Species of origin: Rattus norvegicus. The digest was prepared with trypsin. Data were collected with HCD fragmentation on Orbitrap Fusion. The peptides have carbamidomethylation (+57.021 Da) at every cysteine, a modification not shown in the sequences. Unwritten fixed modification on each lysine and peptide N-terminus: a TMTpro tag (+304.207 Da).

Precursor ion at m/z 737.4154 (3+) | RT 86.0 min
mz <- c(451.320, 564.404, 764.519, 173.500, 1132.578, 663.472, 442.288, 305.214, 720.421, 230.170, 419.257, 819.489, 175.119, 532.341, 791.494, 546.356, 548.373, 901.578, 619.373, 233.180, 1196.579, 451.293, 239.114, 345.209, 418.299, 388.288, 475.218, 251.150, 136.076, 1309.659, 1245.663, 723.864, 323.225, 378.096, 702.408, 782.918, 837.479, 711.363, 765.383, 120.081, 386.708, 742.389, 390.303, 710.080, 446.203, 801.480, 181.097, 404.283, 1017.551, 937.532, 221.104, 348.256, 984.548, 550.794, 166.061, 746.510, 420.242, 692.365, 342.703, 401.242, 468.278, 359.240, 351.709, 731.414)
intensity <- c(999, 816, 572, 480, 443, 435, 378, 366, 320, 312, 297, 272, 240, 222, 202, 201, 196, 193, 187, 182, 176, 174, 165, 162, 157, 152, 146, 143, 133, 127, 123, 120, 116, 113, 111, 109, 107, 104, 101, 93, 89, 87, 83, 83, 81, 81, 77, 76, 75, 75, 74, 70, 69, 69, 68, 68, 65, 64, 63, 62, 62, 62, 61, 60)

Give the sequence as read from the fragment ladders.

A neutral mass of 2209.224 Da follows from the precursor at m/z 737.4154 with charge 3+.

Reading the y ions from the C-terminus, with water plus a proton (19.018) as the start:
y1 451.320: +432.302 = K(+304.21)
y2 564.404: +113.084 = L/I
y3 663.472: +99.068 = V
y4 764.519: +101.047 = T
y5 901.578: +137.059 = H
From the end of the y ladder to the whole peptide (MH+): 1308.65 = a gap of unknown composition

b ladder (N-terminus first), start = proton (1.007):
b1 419.257: +418.250 = N with the terminal +304.21
b2 532.341: +113.084 = L/I
b3 619.373: +87.032 = S
b4 720.421: +101.048 = T
b5 819.489: +99.068 = V
b ion 1196.579: +377.090 = a gap of unknown composition
b ion 1309.659: +113.080 = L/I

Result: NLSTV[377.090]LHTVLK, incomplete where a mass is shown. Leu and Ile weigh the same, so both are written L.

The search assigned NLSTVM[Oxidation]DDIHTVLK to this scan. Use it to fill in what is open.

377.090 Da is M[Oxidation]DD, whose residues add up to 377.089.
Peptide mass: 2209.227 Da (calculated).

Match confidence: almost certain, 99%
Explained peaks: 451.320 y1 | 564.404 y2 | 663.472 y3 | 764.519 y4 | 901.578 y5 | 451.293 y5²⁺ | 419.257 b1 | 532.341 b2 | 619.373 b3 | 720.421 b4 | 819.489 b5 | 1196.579 b8 | 1309.659 b9 | 723.864 b10²⁺ | 746.510 y4-H2O | 442.288 y5-H2O²⁺ | 702.408 b4-H2O | 801.480 b5-H2O | 1017.551 b7-CH4SO | 1132.578 b8-CH4SO | 1245.663 b9-CH4SO | 765.383 b11-H2O²⁺ | 791.494 a5 | 731.414 precursor-H2O³⁺ | 221.104 internal-HT-H2O | 239.114 internal-HT | 251.150 internal-IH | 378.096 internal-M[Oxidation]DD | 401.242 internal-LSTV | 305.214 tag ion